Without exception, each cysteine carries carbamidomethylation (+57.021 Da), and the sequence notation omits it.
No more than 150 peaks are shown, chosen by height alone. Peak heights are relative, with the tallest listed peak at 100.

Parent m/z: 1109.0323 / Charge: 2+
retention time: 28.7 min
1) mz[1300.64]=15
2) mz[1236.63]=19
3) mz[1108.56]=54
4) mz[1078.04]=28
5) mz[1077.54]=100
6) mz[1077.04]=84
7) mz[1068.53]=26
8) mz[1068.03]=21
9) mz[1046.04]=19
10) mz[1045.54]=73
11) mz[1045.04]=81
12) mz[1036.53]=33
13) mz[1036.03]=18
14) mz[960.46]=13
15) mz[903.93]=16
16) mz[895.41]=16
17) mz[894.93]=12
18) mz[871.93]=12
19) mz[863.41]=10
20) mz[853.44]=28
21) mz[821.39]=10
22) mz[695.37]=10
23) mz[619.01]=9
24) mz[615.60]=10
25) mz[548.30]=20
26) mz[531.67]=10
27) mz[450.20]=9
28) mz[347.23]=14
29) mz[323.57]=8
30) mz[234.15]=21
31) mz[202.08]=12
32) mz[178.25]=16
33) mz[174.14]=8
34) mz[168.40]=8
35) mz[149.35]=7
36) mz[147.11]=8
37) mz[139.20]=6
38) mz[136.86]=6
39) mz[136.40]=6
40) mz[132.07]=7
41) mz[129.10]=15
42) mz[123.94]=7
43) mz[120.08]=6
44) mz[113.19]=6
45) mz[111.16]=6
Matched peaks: 120.08 immonium F, 129.10 y1-H2O, 147.11 y1, 234.15 y2, 347.23 y3, 548.30 y5, 695.37 y6, 853.44 y8, 1077.04 parent-CH4SO(2+), 1077.54 parent-CH4SO(2+) M+1, 1078.04 parent-CH4SO(2+) M+2, 1300.64 b11-CH4SO
Possible peptides:
1. KM[Oxidation]TNIDRLM[Oxidation]NDGTFSNLSK (prob. 90%)
Modifications: oxidation on M2 and oxidation on M9; Matched intensity: 38%; Bonds covered: 6 of 18; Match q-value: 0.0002; Protein: Small ribosomal subunit protein uS2 (rpsB, A0A2G9IGJ8); Protein positions: 113-131; Neutral mass: 2216.050 Da

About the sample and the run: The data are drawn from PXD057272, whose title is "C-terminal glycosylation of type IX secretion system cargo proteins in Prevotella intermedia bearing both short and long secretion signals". Organism of origin: Prevotella intermedia ATCC 25611 = DSM 20706. Experimental condition: strain: ATCC 25611; medium: brain-heart infusion and tryptic soy broth with hemin, vitamin K and cysteine; time: 24 h growth. Digestion enzyme: trypsin. Mass spectrometer: Orbitrap Fusion Lumos.